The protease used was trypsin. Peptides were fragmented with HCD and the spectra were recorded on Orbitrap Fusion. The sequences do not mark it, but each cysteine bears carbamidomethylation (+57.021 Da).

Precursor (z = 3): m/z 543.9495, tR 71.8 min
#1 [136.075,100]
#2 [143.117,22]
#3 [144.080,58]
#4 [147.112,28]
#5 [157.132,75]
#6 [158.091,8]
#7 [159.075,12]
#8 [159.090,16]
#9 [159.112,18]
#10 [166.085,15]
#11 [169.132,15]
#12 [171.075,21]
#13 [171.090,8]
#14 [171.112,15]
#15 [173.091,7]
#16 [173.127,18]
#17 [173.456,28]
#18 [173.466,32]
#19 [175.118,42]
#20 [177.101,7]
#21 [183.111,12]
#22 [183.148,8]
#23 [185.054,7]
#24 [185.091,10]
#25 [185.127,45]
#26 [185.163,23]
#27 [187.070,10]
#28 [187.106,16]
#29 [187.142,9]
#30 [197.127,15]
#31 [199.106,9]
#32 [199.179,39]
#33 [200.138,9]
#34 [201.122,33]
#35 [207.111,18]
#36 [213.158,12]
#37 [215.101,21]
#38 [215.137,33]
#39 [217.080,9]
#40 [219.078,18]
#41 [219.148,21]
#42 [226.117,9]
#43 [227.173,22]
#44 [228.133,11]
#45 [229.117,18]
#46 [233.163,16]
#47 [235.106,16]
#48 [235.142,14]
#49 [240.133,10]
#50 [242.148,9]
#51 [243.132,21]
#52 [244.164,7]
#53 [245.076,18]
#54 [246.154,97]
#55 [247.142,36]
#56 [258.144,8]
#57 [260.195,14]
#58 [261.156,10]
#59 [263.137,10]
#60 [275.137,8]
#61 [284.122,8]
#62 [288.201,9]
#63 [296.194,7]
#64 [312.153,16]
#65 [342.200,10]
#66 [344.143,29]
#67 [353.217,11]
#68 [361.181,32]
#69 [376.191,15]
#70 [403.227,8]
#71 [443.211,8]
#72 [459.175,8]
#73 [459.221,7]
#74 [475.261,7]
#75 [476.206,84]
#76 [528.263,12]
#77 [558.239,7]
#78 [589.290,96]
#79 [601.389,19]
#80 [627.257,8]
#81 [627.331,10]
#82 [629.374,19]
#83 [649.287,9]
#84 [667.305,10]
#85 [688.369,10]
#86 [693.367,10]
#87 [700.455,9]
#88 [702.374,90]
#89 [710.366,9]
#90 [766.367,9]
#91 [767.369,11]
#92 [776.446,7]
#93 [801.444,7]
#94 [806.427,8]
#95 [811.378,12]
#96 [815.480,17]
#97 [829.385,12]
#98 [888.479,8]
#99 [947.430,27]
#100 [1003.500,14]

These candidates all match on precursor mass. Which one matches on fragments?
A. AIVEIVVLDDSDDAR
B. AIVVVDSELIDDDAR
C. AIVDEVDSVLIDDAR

It's C: AIVDEVDSVLIDDAR. b and y ions matched to peaks: 5 for A, 5 for B and 13 for C.

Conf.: 99%
Labelled peaks: y1 (175.118), y2 (246.154), y3 (361.181), y4 (476.206), y5 (589.290), y6 (702.374), y7 (801.444), y8 (888.479), y9 (1003.500), b2 (185.127), b5 (528.263), b6 (627.331), b8 (829.385), y1-NH3 (158.091), y4-NH3 (459.175), b8-H2O (811.378), a2 (157.132), internal LID (342.200), internal VDE (344.143), internal VDEV (443.211)